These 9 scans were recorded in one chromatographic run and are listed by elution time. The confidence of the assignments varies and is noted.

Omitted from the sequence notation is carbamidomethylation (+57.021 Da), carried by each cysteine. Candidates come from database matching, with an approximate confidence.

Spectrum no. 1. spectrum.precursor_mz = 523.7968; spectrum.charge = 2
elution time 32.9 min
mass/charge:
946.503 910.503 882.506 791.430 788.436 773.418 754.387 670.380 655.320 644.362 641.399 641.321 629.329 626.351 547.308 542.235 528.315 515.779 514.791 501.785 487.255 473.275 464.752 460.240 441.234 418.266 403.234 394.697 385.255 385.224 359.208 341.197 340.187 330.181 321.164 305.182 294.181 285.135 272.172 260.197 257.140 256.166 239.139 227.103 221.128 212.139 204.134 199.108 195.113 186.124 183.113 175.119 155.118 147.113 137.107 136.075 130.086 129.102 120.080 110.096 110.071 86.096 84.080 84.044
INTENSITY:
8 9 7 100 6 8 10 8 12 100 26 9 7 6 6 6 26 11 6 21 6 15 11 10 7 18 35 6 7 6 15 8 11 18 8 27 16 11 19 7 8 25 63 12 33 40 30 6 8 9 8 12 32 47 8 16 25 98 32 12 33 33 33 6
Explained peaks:
791.43,y(7)
644.36,y(6)
129.10,y(1)-18
239.14,b(2)-17
147.11,y(1)
403.23,b(3)
86.10,imm(L/I)
84.08,imm(K-17)
120.08,imm(F)
204.13,y(2)
305.18,y(3)
130.09,y(1)-17
256.17,b(2)
418.27,y(4)
227.10,internal-PE
340.19,internal-PEL
186.12,y(2)-18
773.42,y(7)-18
629.33,b(5)
441.23,internal-PELT
626.35,y(6)-18
199.11,internal-PE-28
514.79,prec-18^2+
547.31,y(5)
84.04,imm(E-18)
487.26,internal-FPEL
385.22,b(3)-18
Peptide matches:
  [+26.0157]-TKFPELTGK, 0.85
  none of these, 0.15
Mods: an acetaldehyde adduct on the N-terminus | Calculated monoisotopic mass: 1045.5808 Da | Precursor error: -1.7 ppm | From protein: Serine hydroxymethyltransferase (glyA, A0A2G8I1R4) | Taxon: Prevotella intermedia | Measured neutral mass: 1045.579 Da

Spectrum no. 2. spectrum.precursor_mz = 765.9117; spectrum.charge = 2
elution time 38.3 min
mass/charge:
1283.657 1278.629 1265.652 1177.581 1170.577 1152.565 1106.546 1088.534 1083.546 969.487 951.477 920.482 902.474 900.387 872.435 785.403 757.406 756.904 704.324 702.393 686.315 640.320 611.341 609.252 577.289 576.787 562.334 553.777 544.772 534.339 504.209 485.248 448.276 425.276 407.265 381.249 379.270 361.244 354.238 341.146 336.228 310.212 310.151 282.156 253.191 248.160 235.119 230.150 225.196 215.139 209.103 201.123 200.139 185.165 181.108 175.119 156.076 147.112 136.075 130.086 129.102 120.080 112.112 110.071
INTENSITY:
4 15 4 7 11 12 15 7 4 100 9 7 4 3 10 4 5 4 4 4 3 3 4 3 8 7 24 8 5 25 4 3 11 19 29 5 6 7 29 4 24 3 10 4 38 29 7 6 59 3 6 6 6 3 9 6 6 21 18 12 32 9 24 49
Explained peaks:
969.49,y(9)
225.20,a(2)
110.07,imm(H)
253.19,b(2)
129.10,y(1)-18
354.24,b(3)
407.27,b(4)-18
248.16,y(2)
534.34,a(5)
112.11,a(1)
336.23,b(3)-18
562.33,b(5)
147.11,y(1)
425.28,b(4)
136.08,imm(Y)
1278.63,y(12)
1106.55,y(10)
1152.57,b(11)-18
130.09,y(1)-17
448.28,y(4)
1170.58,b(11)
310.15,internal-TAH
872.44,y(8)
951.48,y(9)-18
181.11,internal-AH-28
553.78,y(10)^2+
577.29,b(11)-18^2+ 13C
576.79,b(11)-18^2+
1177.58,y(11)
235.12,internal-HP
361.24,y(3)
920.48,b(9)
1088.53,y(10)-18
209.10,internal-AH
230.15,y(2)-18
201.12,internal-SL
757.41,prec-18^2+ 13C
544.77,y(10)-18^2+
611.34,y(5)
1265.65,b(12)-18
756.90,prec-18^2+
1083.55,b(10)
785.40,y(7)
1283.66,b(12)
902.47,b(9)-18
609.25,internal-PSSSYS
485.25,y(9)^2+
215.14,internal-LT
Peptide matches:
  [+26.0157]-LLTAHPSSSYSLTK, 0.90
Mods: an acetaldehyde adduct on the N-terminus | Calculated monoisotopic mass: 1529.8090 Da | Precursor error: -0.1 ppm | Measured neutral mass: 1529.809 Da

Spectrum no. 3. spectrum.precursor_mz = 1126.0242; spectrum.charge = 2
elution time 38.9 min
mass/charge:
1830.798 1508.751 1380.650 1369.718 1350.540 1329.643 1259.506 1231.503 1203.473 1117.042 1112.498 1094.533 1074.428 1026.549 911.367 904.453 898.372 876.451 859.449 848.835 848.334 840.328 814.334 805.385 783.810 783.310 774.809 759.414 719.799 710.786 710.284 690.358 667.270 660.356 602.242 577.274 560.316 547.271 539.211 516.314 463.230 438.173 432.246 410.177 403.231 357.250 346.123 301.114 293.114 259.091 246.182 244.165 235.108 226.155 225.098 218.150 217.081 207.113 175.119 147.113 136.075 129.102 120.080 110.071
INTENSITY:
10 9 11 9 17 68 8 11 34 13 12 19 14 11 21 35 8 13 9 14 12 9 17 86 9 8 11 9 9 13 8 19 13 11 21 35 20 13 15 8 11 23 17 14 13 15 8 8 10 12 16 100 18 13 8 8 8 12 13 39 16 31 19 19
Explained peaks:
244.17,y(2)
147.11,y(1)
1203.47,b(11)
129.10,y(1)-18
438.17,b(4)
602.24,b(11)^2+
911.37,b(9)
110.07,imm(H)
120.08,imm(F)
1350.54,b(12)
136.08,imm(Y)
357.25,y(3)
410.18,a(4)
848.84,b(15)^2+ 13C
1074.43,b(10)
226.16,y(2)-18
710.79,b(13)-18^2+ 13C
848.33,b(15)^2+
774.81,b(14)-18^2+
783.81,b(14)^2+
840.33,b(8)
301.11,b(3)
710.28,b(13)-18^2+
783.31,b(7)
346.12,internal-SEE
Peptide matches:
  NADHPTM[+15.9949]GAYEFSEEVVIPK with an M+1 precursor, 0.95
Mods: oxidation on M7 | Calculated monoisotopic mass: 2249.0310 Da | Measured neutral mass: 2250.034 Da (M+1 peak)

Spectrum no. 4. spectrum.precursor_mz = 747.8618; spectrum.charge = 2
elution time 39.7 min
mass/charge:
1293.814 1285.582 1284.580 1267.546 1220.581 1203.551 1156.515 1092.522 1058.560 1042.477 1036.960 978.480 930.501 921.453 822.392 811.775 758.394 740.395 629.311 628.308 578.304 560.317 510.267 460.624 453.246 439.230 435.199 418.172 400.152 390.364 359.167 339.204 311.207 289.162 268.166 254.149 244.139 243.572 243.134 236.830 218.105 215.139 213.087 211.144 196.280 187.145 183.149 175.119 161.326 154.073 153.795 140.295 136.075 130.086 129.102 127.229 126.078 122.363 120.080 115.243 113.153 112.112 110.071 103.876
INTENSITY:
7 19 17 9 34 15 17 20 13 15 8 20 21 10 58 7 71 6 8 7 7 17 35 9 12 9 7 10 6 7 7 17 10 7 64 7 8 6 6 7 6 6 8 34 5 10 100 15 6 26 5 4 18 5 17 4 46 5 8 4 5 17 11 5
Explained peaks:
183.15,a(2)
758.39,y(7)-64
268.17,b(3)
822.39,y(7)
510.27,b(6)
1220.58,y(12)-64
211.14,b(2)
1092.52,y(10)-64
978.48,y(9)-64
1285.58,y(12) 13C
136.08,imm(Y)
1284.58,y(12)
339.20,b(4)
1156.52,y(10)
175.12,y(1)
1042.48,y(9)
453.25,b(5)
921.45,y(8)-64
311.21,a(4)
1267.55,y(12)-17
120.08,imm(F)
578.30,y(5)
289.16,y(2)
Peptide matches:
  [+26.0157]-ALGANGYPM[+15.9949]AAFNR, 0.85
  none of these, 0.15
Mods: an acetaldehyde adduct on the N-terminus and oxidation on M9 | Calculated monoisotopic mass: 1493.7085 Da | Precursor error: +0.3 ppm | Measured neutral mass: 1493.709 Da

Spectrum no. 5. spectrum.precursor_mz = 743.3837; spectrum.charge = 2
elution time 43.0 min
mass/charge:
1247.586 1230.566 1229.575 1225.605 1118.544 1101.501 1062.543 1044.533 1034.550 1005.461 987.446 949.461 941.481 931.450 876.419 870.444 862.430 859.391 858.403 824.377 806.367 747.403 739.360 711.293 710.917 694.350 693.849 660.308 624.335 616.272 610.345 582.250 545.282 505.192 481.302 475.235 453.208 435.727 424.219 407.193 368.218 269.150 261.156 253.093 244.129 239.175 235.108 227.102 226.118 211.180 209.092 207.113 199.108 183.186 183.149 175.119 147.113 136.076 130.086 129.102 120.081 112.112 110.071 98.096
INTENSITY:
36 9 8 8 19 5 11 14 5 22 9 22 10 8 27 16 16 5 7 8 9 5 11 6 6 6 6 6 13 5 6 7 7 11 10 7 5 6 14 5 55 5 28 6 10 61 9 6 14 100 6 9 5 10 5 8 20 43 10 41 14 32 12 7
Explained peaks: -
Peptide matches: no confident match
Measured neutral mass: 1484.753 Da

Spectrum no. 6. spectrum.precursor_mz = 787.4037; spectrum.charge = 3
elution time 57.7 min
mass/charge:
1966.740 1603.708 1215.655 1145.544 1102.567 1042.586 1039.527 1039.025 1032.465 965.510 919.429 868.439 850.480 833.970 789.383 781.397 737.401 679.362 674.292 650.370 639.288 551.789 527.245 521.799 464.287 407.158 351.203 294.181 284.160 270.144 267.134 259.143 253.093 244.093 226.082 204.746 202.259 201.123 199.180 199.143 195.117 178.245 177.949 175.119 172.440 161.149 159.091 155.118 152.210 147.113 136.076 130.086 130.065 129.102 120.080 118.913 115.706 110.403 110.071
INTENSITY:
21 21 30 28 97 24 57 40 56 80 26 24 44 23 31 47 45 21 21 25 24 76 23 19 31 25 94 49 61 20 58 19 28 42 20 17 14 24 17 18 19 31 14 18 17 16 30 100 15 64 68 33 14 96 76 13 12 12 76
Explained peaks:
1102.57,y(9)
129.10,y(1)-18
351.20,y(3)
965.51,y(8)
551.79,y(9)^2+
110.07,imm(H)
120.08,imm(F)
136.08,imm(Y)
147.11,y(1)
284.16,b(2)
267.13,b(2)-17
1039.53,y(17)^2+ 13C
1032.47,b(8)
294.18,y(2)
781.40,prec-18^3+
737.40,y(6)
850.48,y(7)
244.09,internal-NE
1039.03,y(17)^2+
130.09,y(1)-17
464.29,y(4)
789.38,b(6)
159.09,imm(W)
1215.66,y(10)
1145.54,b(9)
253.09,internal-HD
407.16,internal-NEY
650.37,y(5)
201.12,internal-IS
527.25,b(4)
226.08,internal-NE-18
Peptide matches:
  [+26.0157]-EKNEYVENILHDISWLGFK, 0.80
  none of these, 0.20
Measured neutral mass: 2359.189 Da

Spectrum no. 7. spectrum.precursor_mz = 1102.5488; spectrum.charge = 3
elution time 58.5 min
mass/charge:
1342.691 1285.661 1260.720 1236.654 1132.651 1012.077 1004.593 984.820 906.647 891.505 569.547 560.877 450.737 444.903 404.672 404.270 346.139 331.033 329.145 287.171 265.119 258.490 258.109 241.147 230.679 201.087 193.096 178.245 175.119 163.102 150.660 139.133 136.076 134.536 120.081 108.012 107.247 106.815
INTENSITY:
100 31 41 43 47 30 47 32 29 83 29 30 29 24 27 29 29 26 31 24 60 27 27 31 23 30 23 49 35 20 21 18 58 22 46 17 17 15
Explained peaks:
1342.69,y(23)^2+
891.51,y(9)
265.12,a(2)
136.08,imm(Y)
1132.65,y(11)
1004.59,y(10)
120.08,imm(F)
1236.65,y(21)^2+
1260.72,y(12)
175.12,y(1)
1285.66,y(22)-17^2+
329.15,internal-AEQ
201.09,internal-AE
346.14,b(3)-18
258.11,internal-EQ
Peptide matches:
  EYAEQPDGQFRFDKFWQQIAAAYGLGLR with an M+1 precursor, 0.90
Mods: none | Calculated monoisotopic mass: 3303.6101 Da | Measured neutral mass: 3304.625 Da (M+1 peak)

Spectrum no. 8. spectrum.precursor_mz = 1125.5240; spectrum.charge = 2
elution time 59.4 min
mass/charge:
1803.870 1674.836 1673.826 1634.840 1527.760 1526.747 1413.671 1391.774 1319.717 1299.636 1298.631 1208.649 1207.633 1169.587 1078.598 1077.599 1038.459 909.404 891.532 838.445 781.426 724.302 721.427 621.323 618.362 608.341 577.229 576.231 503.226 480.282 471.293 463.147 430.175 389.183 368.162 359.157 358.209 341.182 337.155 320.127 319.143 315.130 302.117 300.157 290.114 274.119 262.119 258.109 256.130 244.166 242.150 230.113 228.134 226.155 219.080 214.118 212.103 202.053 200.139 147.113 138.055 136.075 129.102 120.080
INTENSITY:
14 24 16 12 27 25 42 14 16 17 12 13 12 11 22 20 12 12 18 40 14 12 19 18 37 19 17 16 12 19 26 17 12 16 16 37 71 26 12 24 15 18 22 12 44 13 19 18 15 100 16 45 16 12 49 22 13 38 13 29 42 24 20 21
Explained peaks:
244.17,y(2)
358.21,y(3)
219.08,b(2)
230.11,internal-TQ
1413.67,y(11)
838.45,y(7)
359.16,internal-TQE
618.36,y(5)
147.11,y(1)
1527.76,y(12) 13C
341.18,y(3)-17
471.29,y(4)
1526.75,y(12)
1674.84,y(13) 13C
320.13,b(3)
136.08,imm(Y)
302.12,b(3)-18
120.08,imm(F)
129.10,y(1)-18
258.11,internal-QE
463.15,internal-DEW[+31.9898]
577.23,b(5)
1299.64,y(10) 13C
389.18,internal-W[+31.9898]LG
368.16,internal-GYF
576.23,internal-IDEW[+31.9898]
228.13,internal-IN
1673.83,y(13)
256.13,b(3)-64
781.43,y(6)
200.14,internal-IN-28
212.10,internal-NP
430.18,b(4)-18
226.16,y(2)-18
724.30,b(6)
1298.63,y(10)
1169.59,y(9)
Peptide matches:
  AM[+15.9949]TQEFIDEW[+31.9898]LGYFINPK, 0.90
Mods: oxidation on M2 and dioxidation on W10 | Calculated monoisotopic mass: 2249.0351 Da | Precursor error: -0.7 ppm | Measured neutral mass: 2249.033 Da

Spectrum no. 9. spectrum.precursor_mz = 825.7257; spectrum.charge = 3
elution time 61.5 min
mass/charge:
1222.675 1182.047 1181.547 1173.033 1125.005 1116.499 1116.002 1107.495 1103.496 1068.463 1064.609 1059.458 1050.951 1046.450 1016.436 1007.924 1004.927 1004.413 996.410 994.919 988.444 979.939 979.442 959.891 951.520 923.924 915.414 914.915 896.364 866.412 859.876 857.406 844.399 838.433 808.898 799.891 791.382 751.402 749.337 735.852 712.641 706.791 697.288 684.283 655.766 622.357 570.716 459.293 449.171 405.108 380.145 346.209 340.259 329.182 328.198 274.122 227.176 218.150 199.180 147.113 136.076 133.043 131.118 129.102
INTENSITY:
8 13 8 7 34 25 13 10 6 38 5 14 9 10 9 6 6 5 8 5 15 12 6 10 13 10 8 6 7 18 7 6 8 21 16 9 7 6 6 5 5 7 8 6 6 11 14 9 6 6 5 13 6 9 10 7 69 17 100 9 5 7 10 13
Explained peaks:
199.18,a(2)
227.18,b(2)
1068.46,y(18)^2+
1125.01,y(19)^2+
1116.50,y(19)-17^2+
838.43,y(7)
866.41,y(15)^2+
218.15,y(2)
808.90,y(14)^2+
988.44,y(17)^2+
1059.46,y(18)-18^2+
951.52,y(8)
346.21,y(3)
129.10,y(1)-18
1116.00,y(19)-18^2+
1182.05,y(20)^2+ 13C
979.94,y(17)-17^2+
622.36,y(5)
328.20,y(3)-18
923.92,y(16)^2+
147.11,y(1)
799.89,y(14)-18^2+
329.18,y(3)-17
459.29,y(4)
915.41,y(16)-17^2+
1181.55,y(20)^2+
1222.68,y(11)
133.04,imm(C(cam))
274.12,internal-LC
1173.03,y(20)-17^2+
340.26,b(3)
751.40,y(6)
914.92,y(16)-18^2+
857.41,y(15)-18^2+
405.11,internal-CED
979.44,y(17)-18^2+
136.08,imm(Y)
380.15,internal-SEY
712.64,y(18)^3+
1064.61,y(9)
Peptide matches:
  ILLCEDDENLGTLLSEYLQAK + a calcium ion in place of two protons (+37.947 Da) (site open), 0.90
Measured neutral mass: 2474.155 Da

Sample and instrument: In terms of species, the sample is from Prevotella intermedia ATCC 25611 = DSM 20706. Anaerobic culture 24 h; membrane, vesicle and culture fluid fractions; partial TFMS deglycosylation; SDS-PAGE into 12 gel segments, in-gel trypsin digestion; nanoLC-MS/MS on Orbitrap Fusion Lumos with FAIMS (-25/-45 V), HCD and targeted CID. The sample: strain: ATCC 25611; medium: brain-heart infusion and tryptic soy broth with hemin, vitamin K and cysteine; time: 24 h growth. Digestion enzyme: trypsin. Source instrument: Orbitrap Fusion Lumos.